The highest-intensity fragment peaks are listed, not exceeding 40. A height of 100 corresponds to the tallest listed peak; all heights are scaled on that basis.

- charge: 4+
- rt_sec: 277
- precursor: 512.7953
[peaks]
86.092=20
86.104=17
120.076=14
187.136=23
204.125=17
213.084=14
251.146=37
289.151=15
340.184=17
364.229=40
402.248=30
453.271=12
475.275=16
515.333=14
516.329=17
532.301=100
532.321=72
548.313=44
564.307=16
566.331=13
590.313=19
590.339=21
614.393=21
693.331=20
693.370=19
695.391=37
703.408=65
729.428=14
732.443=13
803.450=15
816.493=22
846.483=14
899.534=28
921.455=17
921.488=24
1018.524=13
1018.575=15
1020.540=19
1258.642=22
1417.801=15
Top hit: LHLPEILTLTANTVGGTLGK (0.99)
PTMs: none
Calculated mass: 2047.1677 Da
Precursor error: -7.6 ppm
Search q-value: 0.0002
Neutral mass: 2047.152 Da
Stretches of unproven order: L1-H2, P4-E5, T8-L9, G16-L18, G19-K20
Annotation: 204.13: y2; 475.28: y5; 532.30: y6; 732.44: y8; 846.48: y9; 1018.58: y11; 899.53: y18++; 251.15: b2; 364.23: b3; 590.34: b5; 703.41: b6; 816.49: b7; 566.33: b10++; 1417.80: b13; 86.09: a1; 340.18: int. LPE; 453.27: int. LPEI

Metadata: Conditions of this sample: organism: Helicobacter pylori. Proteolysis was carried out with trypsin.